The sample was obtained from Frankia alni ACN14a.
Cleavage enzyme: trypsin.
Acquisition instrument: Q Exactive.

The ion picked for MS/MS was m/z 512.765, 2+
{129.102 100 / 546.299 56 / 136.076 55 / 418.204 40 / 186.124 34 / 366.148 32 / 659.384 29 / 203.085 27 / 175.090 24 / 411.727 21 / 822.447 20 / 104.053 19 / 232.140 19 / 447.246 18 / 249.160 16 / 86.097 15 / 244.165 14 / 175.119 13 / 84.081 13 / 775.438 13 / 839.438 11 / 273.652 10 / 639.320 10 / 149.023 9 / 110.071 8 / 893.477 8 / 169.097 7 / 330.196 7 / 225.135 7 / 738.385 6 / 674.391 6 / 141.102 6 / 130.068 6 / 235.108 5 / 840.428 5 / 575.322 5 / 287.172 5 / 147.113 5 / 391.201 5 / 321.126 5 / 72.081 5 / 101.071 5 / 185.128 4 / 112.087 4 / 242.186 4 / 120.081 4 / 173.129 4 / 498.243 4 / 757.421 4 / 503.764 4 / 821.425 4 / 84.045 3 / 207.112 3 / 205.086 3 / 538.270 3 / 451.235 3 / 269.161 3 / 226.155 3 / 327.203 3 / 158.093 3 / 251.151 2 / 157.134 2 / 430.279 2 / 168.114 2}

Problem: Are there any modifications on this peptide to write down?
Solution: No modification to report.

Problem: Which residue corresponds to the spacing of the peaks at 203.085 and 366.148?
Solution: The gap comes to 163.063. The residue that fits is tyrosine (Y), residue mass 163.063.

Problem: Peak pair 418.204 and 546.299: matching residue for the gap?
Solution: The gap amounts to 128.095; the matching residue is lysine (K) at residue mass 128.095.

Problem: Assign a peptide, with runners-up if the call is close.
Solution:
* MAYIKGEGR (99%)

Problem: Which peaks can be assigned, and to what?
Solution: [(175.119, "y1 +R"), (232.140, "y2 +G"), (418.204, "y4 +GE"), (546.299, "y5 +K"), (273.652, "y5^2"), (659.384, "y6 +I"), (330.196, "y6^2"), (822.447, "y7 +Y"), (411.727, "y7^2"), (893.477, "y8 +A"), (447.246, "y8^2"), (203.085, "b2 +MA"), (366.148, "b3 +Y"), (158.093, "y1-NH3"), (175.090, "a2"), (503.764, "p-H2O^2"), (186.124, "int(KG)"), (207.112, "int(AY-CO)"), (235.108, "int(AY)"), (242.186, "int(IK)"), (84.045, "imm. E-H2O"), (84.081, "imm. K-NH3"), (86.097, "imm. L/I"), (104.053, "imm. M"), (112.087, "imm. R-NH3"), (136.076, "imm. Y")]

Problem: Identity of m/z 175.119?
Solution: The identity of the m/z 175.119 peak is y1: the last residue (R), charge 1+.

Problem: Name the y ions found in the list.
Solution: y1, y2, y4, y5, y6, y7 and y8.

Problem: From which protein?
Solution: HIT domain-containing protein (FRAAL2130, Q0RNV7), residues 1 to 9.